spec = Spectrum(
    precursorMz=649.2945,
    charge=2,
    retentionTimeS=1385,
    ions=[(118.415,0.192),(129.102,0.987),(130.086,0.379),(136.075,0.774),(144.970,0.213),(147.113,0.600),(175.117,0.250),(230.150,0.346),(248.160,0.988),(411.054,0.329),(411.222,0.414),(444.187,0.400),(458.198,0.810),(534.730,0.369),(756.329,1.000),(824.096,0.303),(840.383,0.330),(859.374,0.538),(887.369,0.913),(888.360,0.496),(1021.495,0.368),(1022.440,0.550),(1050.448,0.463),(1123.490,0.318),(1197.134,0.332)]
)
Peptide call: ADRDPSNMYTK, very high
Molecular formula: C53H84N16O20S
Theoretical neutral mass: 1296.5769 Da
Error: -1.9 ppm
Share of listed intensity explained: 67%
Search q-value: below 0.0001
Source protein: UDP-N-acetylglucosamine transferase subunit ALG14 (ALG14, Q96F25)
What each peak is: 147.113: y1 +K | 248.160: y2 +T | 411.222: y3 +Y | 840.383: y7 | 458.198: b4 | 756.329: b7 +PSN | 887.369: b8 +M | 444.187: b8++ | 129.102: y1-H2O | 130.086: y1-NH3 | 230.150: y2-H2O | 859.374: a8 | 136.075: Imm-Y

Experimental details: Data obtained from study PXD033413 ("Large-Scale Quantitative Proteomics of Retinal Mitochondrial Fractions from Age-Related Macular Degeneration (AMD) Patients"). The sample was prepared from Homo sapiens. The proteins underwent trypsin digestion. Run on Orbitrap Fusion Lumos.